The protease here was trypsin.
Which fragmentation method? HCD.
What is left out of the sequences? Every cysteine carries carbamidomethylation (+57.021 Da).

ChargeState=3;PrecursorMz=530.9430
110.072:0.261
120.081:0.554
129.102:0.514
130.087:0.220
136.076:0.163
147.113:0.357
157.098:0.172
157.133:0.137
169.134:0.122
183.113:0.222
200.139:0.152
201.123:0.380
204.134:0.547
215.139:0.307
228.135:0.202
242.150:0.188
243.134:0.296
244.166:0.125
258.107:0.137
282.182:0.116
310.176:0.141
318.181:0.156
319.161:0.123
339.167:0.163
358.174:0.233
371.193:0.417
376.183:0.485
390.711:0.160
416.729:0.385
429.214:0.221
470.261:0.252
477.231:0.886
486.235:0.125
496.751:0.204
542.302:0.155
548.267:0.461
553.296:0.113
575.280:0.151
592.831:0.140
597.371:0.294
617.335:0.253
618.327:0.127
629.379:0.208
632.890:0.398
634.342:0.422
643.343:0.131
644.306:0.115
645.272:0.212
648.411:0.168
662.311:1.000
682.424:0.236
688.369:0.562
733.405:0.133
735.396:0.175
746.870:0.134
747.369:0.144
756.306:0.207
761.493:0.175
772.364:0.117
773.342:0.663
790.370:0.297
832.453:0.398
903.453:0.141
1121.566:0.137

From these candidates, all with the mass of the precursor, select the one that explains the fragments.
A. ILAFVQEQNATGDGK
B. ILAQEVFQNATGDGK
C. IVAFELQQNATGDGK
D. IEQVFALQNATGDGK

It's D: IEQVFALQNATGDGK.

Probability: 99%
Peaks accounted for: 120.081: imm(F) | 129.102: y1-H2O | 130.087: y1-NH3 | 147.113: y1 | 200.139: QV-CO internal | 204.134: y2 | 215.139: a2 | 228.135: QV internal | 242.150: LQ internal | 243.134: b2 | 258.107: EQ internal | 318.181: VFA internal | 319.161: y3 | 358.174: y4-H2O | 371.193: b3 | 376.183: y4 | 470.261: b4 | 477.231: y5 | 548.267: y6 | 617.335: b5 | 644.306: y7-H2O | 662.311: y7 | 688.369: b6 | 772.364: y8-H2O | 773.342: y8-NH3 | 790.370: y8 | 903.453: y9 | 1121.566: y11